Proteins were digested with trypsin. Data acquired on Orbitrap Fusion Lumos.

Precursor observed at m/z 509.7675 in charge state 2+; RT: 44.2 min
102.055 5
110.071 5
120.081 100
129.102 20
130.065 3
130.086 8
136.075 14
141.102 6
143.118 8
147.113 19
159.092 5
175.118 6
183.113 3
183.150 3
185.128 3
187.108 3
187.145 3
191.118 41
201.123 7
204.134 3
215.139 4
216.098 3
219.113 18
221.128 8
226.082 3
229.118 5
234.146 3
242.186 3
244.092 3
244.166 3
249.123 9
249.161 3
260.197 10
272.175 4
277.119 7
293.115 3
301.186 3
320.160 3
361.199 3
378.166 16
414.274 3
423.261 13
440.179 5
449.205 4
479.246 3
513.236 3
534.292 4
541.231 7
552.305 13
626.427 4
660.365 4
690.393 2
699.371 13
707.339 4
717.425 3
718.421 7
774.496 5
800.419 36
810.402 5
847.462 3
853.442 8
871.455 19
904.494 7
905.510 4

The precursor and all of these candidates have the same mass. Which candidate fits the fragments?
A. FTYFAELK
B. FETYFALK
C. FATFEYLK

C fits best. Totals of matched b and y ions: 4 for A, 6 for B and 9 for C.

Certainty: confident
Explained peaks: [(102.055, "immonium E"), (120.081, "immonium F"), (129.102, "y1-H2O"), (130.086, "y1-NH3"), (136.075, "immonium Y"), (147.113, "y1"), (191.118, "a2"), (219.113, "b2"), (221.128, "internal TF-CO"), (242.186, "y2-H2O"), (249.123, "internal TF"), (260.197, "y2"), (277.119, "internal FE"), (293.115, "internal EY"), (320.160, "b3"), (378.166, "internal TFE"), (423.261, "y3"), (440.179, "internal FEY"), (449.205, "internal ATFE"), (534.292, "y4-H2O"), (541.231, "internal TFEY"), (552.305, "y4"), (699.371, "y5"), (800.419, "y6"), (853.442, "y7-H2O"), (871.455, "y7")]